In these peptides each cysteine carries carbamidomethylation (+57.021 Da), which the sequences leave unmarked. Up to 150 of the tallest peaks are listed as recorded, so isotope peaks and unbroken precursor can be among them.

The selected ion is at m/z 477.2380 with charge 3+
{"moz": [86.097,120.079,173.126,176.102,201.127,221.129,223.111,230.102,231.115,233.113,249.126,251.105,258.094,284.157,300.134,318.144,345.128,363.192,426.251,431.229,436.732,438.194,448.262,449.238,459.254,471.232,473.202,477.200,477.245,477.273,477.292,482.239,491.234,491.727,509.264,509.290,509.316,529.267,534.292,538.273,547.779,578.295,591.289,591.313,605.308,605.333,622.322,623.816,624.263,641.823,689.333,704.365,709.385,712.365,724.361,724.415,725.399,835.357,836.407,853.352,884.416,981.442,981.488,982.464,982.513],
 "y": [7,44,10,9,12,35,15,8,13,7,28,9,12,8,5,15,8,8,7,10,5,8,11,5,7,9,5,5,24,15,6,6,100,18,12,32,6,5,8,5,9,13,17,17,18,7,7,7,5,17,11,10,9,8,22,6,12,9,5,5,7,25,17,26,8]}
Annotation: 491.234 [y_8 2+], 120.079 [imm(F)], 221.129 [a_2], 509.290 [y_4], 249.126 [b_2], 981.442 [y_8], 724.361 [y_6], 591.289 [y_10 2+], 641.823 [y_11 2+], 318.144 [b_3-H2O], 231.115 [b_2-H2O], 258.094 [int PC], 431.229 [b_4-H2O], 547.779 [y_9 2+], 471.232 [p-H2O 3+], 345.128 [int PCS], 884.416 [y_7], 86.097 [imm(L/I)], 482.239 [y_8-H2O 2+], 449.238 [b_4]
Proposed sequence: FTSIPCSQPQHK (0.99)
Modified residues: only the fixed ones; Chemical formula: C62H96N18O19S; Intensity explained: 49%; Bond coverage: 7 of 11; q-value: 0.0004; From protein: Rho GTPase-activating protein 35 (ARHGAP35, Q9NRY4); Measured neutral mass: 1428.692 Da; Order not fixed by the main ion series: S7-Q8, P9-K12

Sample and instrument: The sample analysed here came from Homo sapiens. The digestion used trypsin. Instrument: TripleTOF 5600.